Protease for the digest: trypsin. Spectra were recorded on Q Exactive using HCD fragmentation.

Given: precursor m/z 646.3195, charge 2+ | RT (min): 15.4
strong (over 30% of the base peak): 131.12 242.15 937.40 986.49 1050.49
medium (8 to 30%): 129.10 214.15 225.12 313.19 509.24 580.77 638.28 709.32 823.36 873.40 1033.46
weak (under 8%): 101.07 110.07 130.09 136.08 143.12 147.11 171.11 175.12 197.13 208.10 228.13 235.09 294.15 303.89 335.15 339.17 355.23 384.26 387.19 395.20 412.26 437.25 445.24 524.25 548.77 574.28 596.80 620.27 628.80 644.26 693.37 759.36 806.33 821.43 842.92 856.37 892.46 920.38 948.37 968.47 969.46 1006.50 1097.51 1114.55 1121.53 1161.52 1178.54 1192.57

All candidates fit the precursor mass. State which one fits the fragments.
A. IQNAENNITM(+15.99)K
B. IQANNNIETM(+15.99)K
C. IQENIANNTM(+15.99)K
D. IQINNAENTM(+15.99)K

D fits best.

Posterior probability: 0.99
Fragment assignments:
Q immonium 101.07
y1-H2O 129.10
y1-NH3 130.09
y1 147.11
a2 214.15
b2-NH3 225.12
int IN 228.13
b2 242.15
y2 294.15
b3 355.23
y3 395.20
y4-CH4SO 445.24
y4 509.24
y5-CH4SO 574.28
y10-H2O++ 580.77
y5-H2O 620.27
y5 638.28
y6 709.32
y7-CH4SO 759.36
y7-NH3 806.33
y7 823.36
y8-CH4SO 873.40
y8-NH3 920.38
y8 937.40
y9-CH4SO 986.49
y9-NH3 1033.46
y9 1050.49
y10-CH4SO 1114.55
y10-NH3 1161.52
y10 1178.54